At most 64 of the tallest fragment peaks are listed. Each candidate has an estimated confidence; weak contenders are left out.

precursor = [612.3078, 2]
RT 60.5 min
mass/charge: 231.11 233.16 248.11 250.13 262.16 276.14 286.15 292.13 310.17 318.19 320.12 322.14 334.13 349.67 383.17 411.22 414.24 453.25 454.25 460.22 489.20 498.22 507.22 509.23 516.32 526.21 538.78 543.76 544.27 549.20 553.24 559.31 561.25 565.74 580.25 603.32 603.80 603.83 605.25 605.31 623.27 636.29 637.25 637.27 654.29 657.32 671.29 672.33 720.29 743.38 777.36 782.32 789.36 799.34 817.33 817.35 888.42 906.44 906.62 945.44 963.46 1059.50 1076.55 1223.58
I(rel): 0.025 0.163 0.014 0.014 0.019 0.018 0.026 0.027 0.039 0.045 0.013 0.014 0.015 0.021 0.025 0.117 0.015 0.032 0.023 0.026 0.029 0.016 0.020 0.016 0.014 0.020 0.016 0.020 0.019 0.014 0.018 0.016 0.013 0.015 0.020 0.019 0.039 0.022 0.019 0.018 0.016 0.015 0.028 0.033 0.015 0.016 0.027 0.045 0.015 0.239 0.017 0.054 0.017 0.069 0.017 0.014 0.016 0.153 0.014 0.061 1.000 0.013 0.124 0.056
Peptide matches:
- FIGYANFTYK	0.99
Formula: C61H82N12O15
Precursor mass error: -1.0 ppm
Protein match: SusC-like TonB-dependent receptor (Fjoh_0403, A5FMY7)
Protein positions: 501-510
Observed mass: 1222.601 Da
Residues whose order the peaks leave open: N6-F7, Y9-K10
Matched peaks: a2+ (233.16), y2+ (310.17), y3+ (411.22), y9++ (538.78), precursor-NH3++ (603.80), y5+ (672.33), y6+ (743.38), y7-H2O+ (888.42), y7+ (906.44), y8-H2O+ (945.44), y8+ (963.46), b9-H2O+ (1059.50), y9+ (1076.55)

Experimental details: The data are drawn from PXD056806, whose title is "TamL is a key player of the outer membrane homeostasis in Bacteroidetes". Sample species: Flavobacterium johnsoniae. Sample details: medium: CYE medium. Proteins were digested with trypsin. What were the spectra measured on? timsTOF Pro.